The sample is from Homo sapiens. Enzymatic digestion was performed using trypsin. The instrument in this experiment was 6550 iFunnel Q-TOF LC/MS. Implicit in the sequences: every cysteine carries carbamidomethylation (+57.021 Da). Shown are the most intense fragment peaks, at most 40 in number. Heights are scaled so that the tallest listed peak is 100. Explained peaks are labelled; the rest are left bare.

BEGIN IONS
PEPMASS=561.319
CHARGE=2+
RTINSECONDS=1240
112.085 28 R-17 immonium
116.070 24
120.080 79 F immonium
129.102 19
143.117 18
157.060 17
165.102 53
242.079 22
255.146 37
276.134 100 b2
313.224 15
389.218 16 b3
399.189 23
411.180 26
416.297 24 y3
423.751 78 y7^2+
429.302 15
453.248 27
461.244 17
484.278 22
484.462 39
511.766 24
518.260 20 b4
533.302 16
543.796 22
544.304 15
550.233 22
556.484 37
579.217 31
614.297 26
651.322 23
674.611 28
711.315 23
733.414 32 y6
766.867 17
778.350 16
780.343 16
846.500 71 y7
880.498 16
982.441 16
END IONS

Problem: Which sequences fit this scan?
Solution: FQLETSLKR
Match probability: 95%

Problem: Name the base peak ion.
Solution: m/z 276.134 is assigned as b2, that is, the first 2 residues (FQ), charge 1+.

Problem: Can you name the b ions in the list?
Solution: b2, b3 and b4.

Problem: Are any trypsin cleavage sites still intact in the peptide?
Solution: 1, on the C-terminal side of K8.

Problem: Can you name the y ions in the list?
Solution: y3, y6 and y7.